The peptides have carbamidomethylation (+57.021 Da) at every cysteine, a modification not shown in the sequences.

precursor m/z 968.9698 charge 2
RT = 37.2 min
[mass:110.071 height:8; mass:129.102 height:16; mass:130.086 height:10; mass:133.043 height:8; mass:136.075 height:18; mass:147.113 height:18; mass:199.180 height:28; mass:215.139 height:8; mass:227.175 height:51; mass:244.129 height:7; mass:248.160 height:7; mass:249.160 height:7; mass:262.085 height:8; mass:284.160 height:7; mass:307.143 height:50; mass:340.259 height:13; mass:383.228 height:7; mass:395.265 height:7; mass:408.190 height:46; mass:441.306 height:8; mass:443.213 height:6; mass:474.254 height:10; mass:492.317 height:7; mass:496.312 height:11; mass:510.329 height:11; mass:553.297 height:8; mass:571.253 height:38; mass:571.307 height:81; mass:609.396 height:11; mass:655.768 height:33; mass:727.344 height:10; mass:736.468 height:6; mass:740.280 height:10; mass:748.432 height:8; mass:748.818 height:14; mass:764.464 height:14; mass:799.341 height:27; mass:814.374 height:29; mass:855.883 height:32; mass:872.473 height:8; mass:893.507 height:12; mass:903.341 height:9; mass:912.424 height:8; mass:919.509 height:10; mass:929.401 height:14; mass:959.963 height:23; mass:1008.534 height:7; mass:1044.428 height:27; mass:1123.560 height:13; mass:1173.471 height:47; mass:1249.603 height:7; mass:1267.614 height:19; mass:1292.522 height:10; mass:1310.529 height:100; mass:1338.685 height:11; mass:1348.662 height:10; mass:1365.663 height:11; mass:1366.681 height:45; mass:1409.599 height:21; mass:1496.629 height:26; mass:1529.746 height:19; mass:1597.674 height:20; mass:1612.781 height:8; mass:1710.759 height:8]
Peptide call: LLLTSVHEDDSGVYTCK (0.99)
Chemical formula: C83H133N21O30S
Theoretical neutral mass: 1935.9248 Da
Error: +0.1 ppm
Intensity explained: 82%
Backbone bonds with an ion: 16 of 16
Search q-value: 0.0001
Source protein: Striated muscle preferentially expressed protein kinase (SPEG, Q15772)
Protein positions: 1026-1042
Organism: Homo sapiens
Observed mass: 1935.925 Da
Order not fixed by the main ion series: none
Interpreted peaks: immonium H at 110.071, y(1)-H2O at 129.102, y(1)-NH3 at 130.086, immonium C(cam) at 133.043, immonium Y at 136.075, y(1) at 147.113, a(2) at 199.180, LT internal at 215.139, b(2) at 227.175, SGV internal at 244.129, TC internal at 262.085, y(2) at 307.143, b(3) at 340.259, y(3) at 408.190, b(4) at 441.306, b(5)-H2O at 510.329, y(4) at 571.253, b(6)-H2O at 609.396, y(11) 2+ at 655.768, y(6) at 727.344, a(7) at 736.468, y(13) 2+ at 748.818, b(7) at 764.464, y(14) 2+ at 799.341, y(7) at 814.374, y(15) 2+ at 855.883, b(8) at 893.507, y(16) 2+ at 912.424, y(8) at 929.401, parent-H2O 2+ at 959.963, b(9) at 1008.534, y(9) at 1044.428, b(10) at 1123.560, y(10) at 1173.471, b(12)-H2O at 1249.603, b(12) at 1267.614, y(11)-H2O at 1292.522, y(11) at 1310.529, a(13) at 1338.685, b(13)-H2O at 1348.662, b(13) at 1366.681, y(12) at 1409.599, y(13) at 1496.629, b(14) at 1529.746, y(14) at 1597.674, b(15)-H2O at 1612.781, y(15) at 1710.759
Likely also present: YLDKTEQWSTLPPETK/2 at m/z 968.49, with y(2) at 248.160, y(4) at 474.254, y(5) at 571.307, y(8) at 872.473, b(11) at 1365.663

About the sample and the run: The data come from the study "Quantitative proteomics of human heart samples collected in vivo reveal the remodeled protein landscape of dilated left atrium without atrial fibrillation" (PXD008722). Sample organism: Homo sapiens. Experimental condition: material: right atrium biopsy; clinical group: mitral valve regurgitation; fraction: 12. Proteins were cut into peptides with trypsin. Spectra were acquired by HCD fragmentation; the instrument was Q Exactive.